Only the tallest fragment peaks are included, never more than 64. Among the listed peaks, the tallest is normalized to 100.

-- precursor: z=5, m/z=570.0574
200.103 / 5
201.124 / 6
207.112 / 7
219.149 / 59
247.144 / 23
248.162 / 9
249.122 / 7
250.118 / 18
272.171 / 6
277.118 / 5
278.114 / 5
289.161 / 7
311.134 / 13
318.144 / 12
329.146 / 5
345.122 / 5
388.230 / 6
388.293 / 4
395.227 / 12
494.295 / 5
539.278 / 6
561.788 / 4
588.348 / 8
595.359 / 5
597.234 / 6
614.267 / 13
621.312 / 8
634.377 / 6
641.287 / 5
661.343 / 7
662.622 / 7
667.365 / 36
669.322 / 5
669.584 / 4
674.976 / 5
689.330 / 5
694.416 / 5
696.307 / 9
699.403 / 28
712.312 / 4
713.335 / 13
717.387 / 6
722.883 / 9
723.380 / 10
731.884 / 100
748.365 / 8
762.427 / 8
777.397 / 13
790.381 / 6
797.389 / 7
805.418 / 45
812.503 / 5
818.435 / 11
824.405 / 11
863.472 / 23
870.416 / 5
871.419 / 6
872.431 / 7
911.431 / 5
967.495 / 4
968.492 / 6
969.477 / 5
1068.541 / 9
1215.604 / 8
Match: not identified

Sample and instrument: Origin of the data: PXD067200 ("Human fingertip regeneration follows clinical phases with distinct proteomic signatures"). Source organism: Homo sapiens. Recorded for this sample: material: wound fluid; clinical group: fingertip amputation wound; treatment: silicone finger cap. The digestion used trypsin. The data come from Q Exactive HF.